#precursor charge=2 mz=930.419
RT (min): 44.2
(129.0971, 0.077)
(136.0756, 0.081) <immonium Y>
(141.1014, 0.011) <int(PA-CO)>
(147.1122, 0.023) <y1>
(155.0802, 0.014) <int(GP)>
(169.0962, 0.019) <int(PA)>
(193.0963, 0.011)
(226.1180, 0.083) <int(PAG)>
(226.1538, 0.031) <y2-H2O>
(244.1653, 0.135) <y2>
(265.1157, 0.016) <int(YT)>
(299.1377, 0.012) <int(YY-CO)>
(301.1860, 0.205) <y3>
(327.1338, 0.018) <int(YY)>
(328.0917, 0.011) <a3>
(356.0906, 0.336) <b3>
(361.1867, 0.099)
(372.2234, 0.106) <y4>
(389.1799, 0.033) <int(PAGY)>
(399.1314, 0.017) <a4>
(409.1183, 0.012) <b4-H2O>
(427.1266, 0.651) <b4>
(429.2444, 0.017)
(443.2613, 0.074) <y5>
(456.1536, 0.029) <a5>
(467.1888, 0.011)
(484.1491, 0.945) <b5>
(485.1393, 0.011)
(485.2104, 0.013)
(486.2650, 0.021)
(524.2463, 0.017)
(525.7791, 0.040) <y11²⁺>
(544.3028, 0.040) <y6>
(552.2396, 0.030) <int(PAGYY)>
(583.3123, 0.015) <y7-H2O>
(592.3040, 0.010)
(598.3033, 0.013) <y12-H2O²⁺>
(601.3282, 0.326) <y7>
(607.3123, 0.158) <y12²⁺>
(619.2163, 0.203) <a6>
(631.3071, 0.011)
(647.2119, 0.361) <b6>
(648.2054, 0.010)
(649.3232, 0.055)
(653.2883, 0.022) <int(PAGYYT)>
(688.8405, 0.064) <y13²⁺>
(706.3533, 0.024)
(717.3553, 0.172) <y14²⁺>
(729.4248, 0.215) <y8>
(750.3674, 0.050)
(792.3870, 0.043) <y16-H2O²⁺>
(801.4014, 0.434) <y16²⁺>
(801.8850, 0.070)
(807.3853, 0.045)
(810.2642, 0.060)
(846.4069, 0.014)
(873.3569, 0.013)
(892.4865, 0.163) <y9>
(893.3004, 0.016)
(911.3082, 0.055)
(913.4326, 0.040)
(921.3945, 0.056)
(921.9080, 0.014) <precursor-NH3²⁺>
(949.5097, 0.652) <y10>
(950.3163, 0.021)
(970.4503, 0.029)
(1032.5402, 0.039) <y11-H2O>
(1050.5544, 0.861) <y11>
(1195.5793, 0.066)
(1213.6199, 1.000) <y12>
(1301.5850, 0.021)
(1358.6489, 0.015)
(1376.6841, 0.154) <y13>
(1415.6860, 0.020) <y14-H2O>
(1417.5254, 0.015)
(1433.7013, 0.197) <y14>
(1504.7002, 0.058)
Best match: C(+39.99)DPAGYYTGYKGTAAGPK
Reliability: moderate
Measured neutral mass: 1858.823 Da

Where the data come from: Sample source (organism): Sordaria macrospora. Conditions of this sample: strain: R19027 (wild type); genotype: wild type; genome: PRJNA391581; material: mycelium; time: 7 days; medium: BMM liquid medium; method: trypsin digestion, pH 8. The digest was prepared with trypsin.